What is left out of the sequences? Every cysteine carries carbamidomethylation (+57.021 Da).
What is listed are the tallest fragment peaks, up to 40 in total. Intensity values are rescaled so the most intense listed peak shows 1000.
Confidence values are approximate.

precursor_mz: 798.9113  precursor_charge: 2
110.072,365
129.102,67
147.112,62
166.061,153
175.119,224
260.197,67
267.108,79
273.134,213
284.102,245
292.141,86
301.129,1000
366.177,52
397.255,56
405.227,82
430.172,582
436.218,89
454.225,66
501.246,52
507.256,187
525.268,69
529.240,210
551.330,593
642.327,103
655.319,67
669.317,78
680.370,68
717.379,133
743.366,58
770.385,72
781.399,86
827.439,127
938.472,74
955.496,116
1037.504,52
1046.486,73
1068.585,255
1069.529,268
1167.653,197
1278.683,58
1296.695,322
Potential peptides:
* YHEVLQFEPGHIK (0.99)
Chemical formula: C75H109N19O20
Calculated monoisotopic mass: 1595.8096 Da
Error: -1.0 ppm
Explained intensity: 77%
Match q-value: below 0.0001
Protein match: Platelet-derived growth factor D (PDGFD, Q9GZP0)
Protein positions: 327-339
Ion assignments: 147.112: y1, 260.197: y2, 397.255: y3, 551.330: y5, 680.370: y6, 827.439: y7, 955.496: y8, 1068.585: y9, 1167.653: y10, 1296.695: y11, 717.379: y12^2+, 301.129: b2, 430.172: b3, 529.240: b4, 642.327: b5, 770.385: b6, 1046.486: b8, 669.317: b11^2+, 129.102: y1-H2O, 938.472: y8-NH3, 1278.683: y11-H2O, 273.134: a2, 501.246: a4, 267.108: int HE, 292.141: int PGH, 366.177: int HEV, 405.227: int PGHI, 110.072: immonium H

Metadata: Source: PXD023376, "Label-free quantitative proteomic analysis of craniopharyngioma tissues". Taxon: Homo sapiens. Experimental condition: material: tumor tissue; clinical group: adamantinomatous craniopharyngioma. Proteins were cut into peptides with trypsin. Mass spectrometer: Q Exactive Plus. Fragmentation method: HCD.